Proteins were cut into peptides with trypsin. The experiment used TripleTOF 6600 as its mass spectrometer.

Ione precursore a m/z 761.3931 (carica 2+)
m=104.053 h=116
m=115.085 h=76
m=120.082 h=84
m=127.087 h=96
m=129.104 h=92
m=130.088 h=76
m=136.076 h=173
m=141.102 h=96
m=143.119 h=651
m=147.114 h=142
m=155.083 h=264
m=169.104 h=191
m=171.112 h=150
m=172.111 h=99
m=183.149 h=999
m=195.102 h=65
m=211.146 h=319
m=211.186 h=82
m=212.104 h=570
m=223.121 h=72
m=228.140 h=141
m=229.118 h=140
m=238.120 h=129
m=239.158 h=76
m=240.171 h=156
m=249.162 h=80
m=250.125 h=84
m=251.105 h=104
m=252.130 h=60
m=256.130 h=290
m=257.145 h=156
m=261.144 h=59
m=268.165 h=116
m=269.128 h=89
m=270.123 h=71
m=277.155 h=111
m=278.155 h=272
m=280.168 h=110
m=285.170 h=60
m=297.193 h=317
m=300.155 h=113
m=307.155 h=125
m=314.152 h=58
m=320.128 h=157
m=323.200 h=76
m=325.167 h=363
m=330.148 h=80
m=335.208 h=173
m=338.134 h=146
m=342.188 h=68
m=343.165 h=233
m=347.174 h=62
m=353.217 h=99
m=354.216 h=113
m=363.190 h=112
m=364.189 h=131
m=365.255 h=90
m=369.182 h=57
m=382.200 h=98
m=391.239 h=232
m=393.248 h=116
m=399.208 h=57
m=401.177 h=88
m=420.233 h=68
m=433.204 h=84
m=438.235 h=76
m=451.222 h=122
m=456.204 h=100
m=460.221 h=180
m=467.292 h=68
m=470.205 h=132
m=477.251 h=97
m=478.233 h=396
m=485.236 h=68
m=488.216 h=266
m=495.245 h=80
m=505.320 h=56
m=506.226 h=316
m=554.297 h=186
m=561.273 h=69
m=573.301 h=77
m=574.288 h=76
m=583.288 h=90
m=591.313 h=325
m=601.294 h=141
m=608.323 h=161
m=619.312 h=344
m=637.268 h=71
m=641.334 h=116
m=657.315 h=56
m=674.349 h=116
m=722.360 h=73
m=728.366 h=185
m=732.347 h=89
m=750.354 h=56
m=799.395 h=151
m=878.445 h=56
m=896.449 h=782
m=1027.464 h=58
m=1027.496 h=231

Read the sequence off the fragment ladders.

The precursor appears at m/z 761.3931 with charge 2+; its neutral mass is 1520.772 Da.

For the y series, read from the C-terminus and start from water plus a proton (19.018):
y1 147.114: +128.096 = K
y2 278.155: +131.041 = M
y3 391.239: +113.084 = L/I
y4 554.297: +163.058 = Y
y5 641.334: +87.037 = S
y6 728.366: +87.032 = S
y7 799.395: +71.029 = A
y8 896.449: +97.054 = P
y9 1027.496: +131.047 = M
From the end of the y ladder to the whole peptide (MH+): 494.28 = residues not identified by this step

That gives (494.28 Da)MPASSYLMK; these steps do not settle the rest. I and L are not distinguished.

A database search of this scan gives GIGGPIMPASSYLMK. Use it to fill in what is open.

494.28 Da is GIGGPI, whose residues add up to 494.285.
Whole peptide: calculated 1520.773 Da, measured 1520.772.

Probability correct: 99%
Assigned peaks: 147.114 y1 | 278.155 y2 | 391.239 y3 | 554.297 y4 | 641.334 y5 | 728.366 y6 | 799.395 y7 | 896.449 y8 | 1027.496 y9 | 619.312 y11^2 | 171.112 b2 | 129.104 y1-H2O | 130.088 y1-NH3 | 878.445 y8-H2O | 608.323 b7-H2O | 143.119 a2 | 212.104 GGP internal | 238.120 PAS-H2O internal | 256.130 PAS internal | 268.165 GPI internal | 338.134 SSY internal | 342.188 PIM internal | 343.165 PASS internal | 364.189 SYL internal | 399.208 GPIM internal | 451.222 SSYL internal | 506.226 PASSY internal | 104.053 immonium M | 136.076 immonium Y